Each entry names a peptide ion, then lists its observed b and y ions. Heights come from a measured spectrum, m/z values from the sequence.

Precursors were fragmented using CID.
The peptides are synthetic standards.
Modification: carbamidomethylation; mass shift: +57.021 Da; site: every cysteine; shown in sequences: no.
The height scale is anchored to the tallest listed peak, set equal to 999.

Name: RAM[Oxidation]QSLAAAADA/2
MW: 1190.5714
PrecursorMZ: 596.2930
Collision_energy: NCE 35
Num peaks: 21
205.082 22 y2
276.119 33 y3
347.156 33 y4
352.181 11 b6^2+
375.181 11 b3
387.700 22 b7^2+
418.193 55 y5
423.219 155 b8^2+
458.737 422 b9^2+
489.230 33 y6
494.256 455 b10^2+
503.239 55 b4
551.769 999 b11^2+
590.271 278 b5
689.346 22 y8
703.356 11 b6
774.393 122 b7
817.405 22 y9
845.430 178 b8
916.467 100 b9
987.504 44 b10

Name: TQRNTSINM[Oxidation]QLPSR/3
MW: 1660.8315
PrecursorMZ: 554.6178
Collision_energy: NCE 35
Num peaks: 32
175.119 30 y1
230.114 20 b2
262.151 50 y2
300.677 20 y5^2+
301.156 30 b5^2+
344.672 30 b6^2+
359.204 999 y3
374.195 120 y6^2+
386.215 20 b3
401.214 70 b7^2+
431.216 450 y7^2+
458.236 80 b8^2+
472.288 380 y4
487.758 130 y8^2+
500.258 80 b4
531.274 140 y9^2+
581.798 30 y10^2+
595.783 180 b10^2+
600.346 280 y5
601.305 170 b5
638.819 120 y11^2+
652.325 519 b11^2+
688.337 120 b6
700.851 60 b12^2+
716.870 60 y12^2+
744.367 60 b13^2+
747.382 140 y6
780.899 20 y13^2+
801.421 320 b7
861.425 220 y7
915.464 70 b8
974.509 20 y8

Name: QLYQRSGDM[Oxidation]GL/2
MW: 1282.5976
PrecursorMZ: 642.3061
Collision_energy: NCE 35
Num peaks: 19
242.150 222 b2
336.159 222 y3
388.706 333 b6^2+
405.213 333 b3
440.203 111 y8^2+
451.186 222 y4
508.207 444 y5
521.735 555 y9^2+
533.272 222 b4
548.248 555 b9^2+
576.759 444 b10^2+
578.277 111 y10^2+
595.239 777 y6
689.373 222 b5
751.340 999 y7
776.405 111 b6
879.399 777 y8
948.453 333 b8
1042.462 999 y9

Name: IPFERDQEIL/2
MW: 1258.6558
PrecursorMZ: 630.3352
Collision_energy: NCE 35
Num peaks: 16
245.186 148 y2
358.213 222 b3
387.211 74 y6^2+
443.725 37 b7^2+
451.733 185 y7^2+
508.246 888 b8^2+
564.788 999 b9^2+
573.793 703 y9^2+
758.383 74 b6
773.415 74 y6
886.442 74 b7
902.458 148 y7
1015.484 333 b8
1049.526 111 y8
1128.568 37 b9
1146.579 37 y9

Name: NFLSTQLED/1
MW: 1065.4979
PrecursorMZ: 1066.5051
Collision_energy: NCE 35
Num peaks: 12
375.203 110 b3
376.171 20 y3
462.235 50 b4
504.230 100 y4
563.282 20 b5
605.278 130 y5
691.341 300 b6
692.310 280 y6
804.425 999 b7
805.394 430 y7
933.468 929 b8
952.462 60 y8

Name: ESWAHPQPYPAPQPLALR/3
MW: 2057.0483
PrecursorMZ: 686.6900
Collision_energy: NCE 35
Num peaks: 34
285.192 10 y5^2+
288.203 40 y2
354.659 30 b6^2+
359.240 40 y3
397.748 999 y7^2+
403.161 20 b3
467.214 80 b8^2+
472.324 30 y4
481.793 629 y9^2+
548.746 639 b9^2+
563.324 20 y10^2+
569.377 500 y5
597.272 110 b10^2+
611.851 220 y11^2+
632.791 899 b11^2+
681.317 20 b12^2+
697.436 30 y6
708.310 30 b6
724.406 100 y13^2+
745.347 250 b13^2+
792.936 10 y14^2+
793.873 60 b14^2+
794.488 839 y7
828.454 30 y15^2+
836.369 80 b7
865.525 80 y8
885.934 40 b16^2+
921.494 60 y16^2+
933.421 30 b8
962.578 809 y9
965.010 130 y17^2+
1096.485 230 b9
1264.575 260 b11
1489.686 10 b13

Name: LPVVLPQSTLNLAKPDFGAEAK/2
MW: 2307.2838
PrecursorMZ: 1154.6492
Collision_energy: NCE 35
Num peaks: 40
409.281 170 b4
475.251 40 y5
522.365 150 b5
622.320 400 y6
687.375 10 y13^2+
737.346 80 y7
737.953 40 b14^2+
747.476 40 b7
786.480 10 b15^2+
834.399 999 y8
843.993 10 b16^2+
893.970 619 y17^2+
917.527 50 b17^2+
935.556 40 b9
946.038 20 b18^2+
950.512 250 y18^2+
962.494 280 y9
981.557 10 b19^2+
1000.047 280 y19^2+
1033.531 240 y10
1046.078 60 b20^2+
1048.640 60 b10
1049.581 100 y20^2+
1081.596 40 b21^2+
1098.107 30 y21^2+
1146.615 60 y11
1162.683 40 b11
1260.658 160 y12
1275.767 130 b12
1346.804 180 b13
1373.742 80 y13
1474.790 290 y14
1561.822 80 y15
1571.952 20 b15
1686.979 190 b16
1689.881 30 y16
1786.933 849 y17
1834.047 30 b17
1900.017 70 y18
1999.086 20 y19

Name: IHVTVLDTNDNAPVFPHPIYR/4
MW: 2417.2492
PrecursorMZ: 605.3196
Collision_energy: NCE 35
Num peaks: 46
229.131 20 y5^3+
251.150 30 b2
261.482 10 y6^3+
274.663 10 y4^2+
350.219 30 b3
375.878 260 y9^3+
391.719 30 y6^2+
399.557 20 y10^3+
437.572 20 y11^3+
440.250 90 b8^2+
451.266 10 y3
465.253 50 y7^2+
475.914 40 y12^3+
497.272 40 b9^2+
513.928 120 y13^3+
514.787 40 y8^2+
548.319 170 y4
550.335 90 b5
554.785 220 b10^2+
563.314 999 y9^2+
585.953 200 y15^3+
598.832 270 y10^2+
611.807 20 b11^2+
623.648 30 y16^3+
647.325 370 b12^2+
655.854 350 y11^2+
656.671 60 y17^3+
663.419 110 b6
685.378 20 y5
694.365 20 b19^3+
695.852 20 b13^2+
713.367 140 y12^2+
723.376 30 y19^3+
745.386 10 b14^2+
748.720 20 b20^3+
769.062 30 y20^3+
770.389 120 y13^2+
778.446 110 b7
782.431 50 y6
820.913 30 y14^2+
878.426 10 y15^2+
879.493 80 b8
929.499 10 y7
993.536 20 b9
1108.563 10 b10
1293.643 20 b12

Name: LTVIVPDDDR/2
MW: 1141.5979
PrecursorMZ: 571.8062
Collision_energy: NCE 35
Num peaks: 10
215.139 30 b2
314.207 50 b3
427.292 190 b4
464.740 120 y8^2+
520.200 10 y4
526.360 450 b5
617.253 999 y5
716.321 380 y6
829.405 210 y7
928.473 110 y8